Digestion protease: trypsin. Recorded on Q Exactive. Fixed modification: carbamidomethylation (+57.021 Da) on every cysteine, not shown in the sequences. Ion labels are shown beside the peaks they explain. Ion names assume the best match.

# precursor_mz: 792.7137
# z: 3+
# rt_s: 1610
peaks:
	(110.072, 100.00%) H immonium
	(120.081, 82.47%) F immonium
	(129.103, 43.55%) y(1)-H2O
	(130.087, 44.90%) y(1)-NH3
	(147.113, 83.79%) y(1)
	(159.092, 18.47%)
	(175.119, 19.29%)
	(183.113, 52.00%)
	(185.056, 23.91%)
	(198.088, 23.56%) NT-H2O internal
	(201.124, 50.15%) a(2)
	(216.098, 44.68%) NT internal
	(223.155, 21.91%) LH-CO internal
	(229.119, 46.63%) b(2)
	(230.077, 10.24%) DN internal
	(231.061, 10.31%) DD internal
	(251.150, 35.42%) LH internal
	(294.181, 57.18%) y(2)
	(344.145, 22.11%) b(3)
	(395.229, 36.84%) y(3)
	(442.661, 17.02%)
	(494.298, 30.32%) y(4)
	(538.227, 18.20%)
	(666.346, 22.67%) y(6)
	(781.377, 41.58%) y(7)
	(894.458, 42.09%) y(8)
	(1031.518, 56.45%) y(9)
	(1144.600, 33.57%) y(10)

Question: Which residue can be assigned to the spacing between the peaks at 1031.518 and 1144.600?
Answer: Measured gap 113.082 versus residue mass 113.084: a match to leucine or isoleucine (L/I).

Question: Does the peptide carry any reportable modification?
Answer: Nope.

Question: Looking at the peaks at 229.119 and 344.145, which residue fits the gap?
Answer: Gap: 115.026 | Match: aspartate (D) | Residue mass: 115.027

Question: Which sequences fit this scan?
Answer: {"LDDNTNTDETILHIDGDVTFK": "99%"}

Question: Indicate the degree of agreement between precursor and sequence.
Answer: +2.7 ppm, based on a calculated m/z of 792.7116.

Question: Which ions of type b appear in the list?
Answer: b2 and b3.